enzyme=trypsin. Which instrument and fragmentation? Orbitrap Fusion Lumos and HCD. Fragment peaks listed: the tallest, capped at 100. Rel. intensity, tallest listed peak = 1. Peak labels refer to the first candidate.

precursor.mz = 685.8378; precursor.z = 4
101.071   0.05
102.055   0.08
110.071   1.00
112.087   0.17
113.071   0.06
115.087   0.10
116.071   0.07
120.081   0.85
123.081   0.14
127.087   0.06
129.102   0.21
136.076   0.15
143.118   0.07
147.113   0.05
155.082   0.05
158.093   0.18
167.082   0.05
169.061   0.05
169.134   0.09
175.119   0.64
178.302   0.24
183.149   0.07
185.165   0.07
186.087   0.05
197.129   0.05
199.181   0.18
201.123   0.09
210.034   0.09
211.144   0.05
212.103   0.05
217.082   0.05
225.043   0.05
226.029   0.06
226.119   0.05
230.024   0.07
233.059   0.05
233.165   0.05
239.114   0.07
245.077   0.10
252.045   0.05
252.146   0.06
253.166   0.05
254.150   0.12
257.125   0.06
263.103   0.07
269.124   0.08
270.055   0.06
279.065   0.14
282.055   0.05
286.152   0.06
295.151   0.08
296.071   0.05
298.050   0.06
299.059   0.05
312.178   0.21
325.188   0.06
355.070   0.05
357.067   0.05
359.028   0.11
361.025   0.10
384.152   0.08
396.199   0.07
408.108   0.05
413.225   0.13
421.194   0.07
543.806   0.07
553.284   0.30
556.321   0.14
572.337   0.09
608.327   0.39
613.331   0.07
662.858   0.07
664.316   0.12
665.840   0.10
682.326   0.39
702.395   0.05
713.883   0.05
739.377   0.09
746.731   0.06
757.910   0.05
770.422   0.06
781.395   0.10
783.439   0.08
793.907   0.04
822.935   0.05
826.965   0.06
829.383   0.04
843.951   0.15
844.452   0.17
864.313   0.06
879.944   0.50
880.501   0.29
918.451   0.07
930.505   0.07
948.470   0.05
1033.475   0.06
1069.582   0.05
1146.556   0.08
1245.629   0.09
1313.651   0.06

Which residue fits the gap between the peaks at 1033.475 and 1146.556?
Gap of 113.081 observed, consistent with residue mass 113.084 for leucine or isoleucine (L/I).

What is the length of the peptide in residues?
Residues: 23.

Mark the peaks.
y1 +R	175.119
y2 +H	312.178
y3 +T	413.225
b2 +(pyro)-QG	169.061
b7	829.383
b9 +FG	1033.475
b10 +L	1146.556
b11 +V	1245.629
b13^2 +IR	757.910
b15^2 +ED	879.944
b16^2 +H	948.470
y1-NH3	158.093
y2-NH3	295.151
y3-NH3	396.199
y5-CH4SO	553.284
y6-CH4SO	682.326
y7-CH4SO	781.395
y8-CH4SO	918.451
a3	254.150
immonium Q	101.071
immonium E	102.055
immonium H	110.071
immonium R-NH3	112.087
immonium F	120.081

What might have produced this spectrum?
{"(pyro)-QGIFDERFGLVIREDHVEGM(ox)THR": "99%"}

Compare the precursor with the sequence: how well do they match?
The deviation from the calculated m/z of 685.8370 is +1.2 ppm.

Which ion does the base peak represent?
The signal at m/z 110.071 corresponds to immonium H, namely the immonium ion of histidine.

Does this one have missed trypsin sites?
Total missed: 2 (after R7 and R13).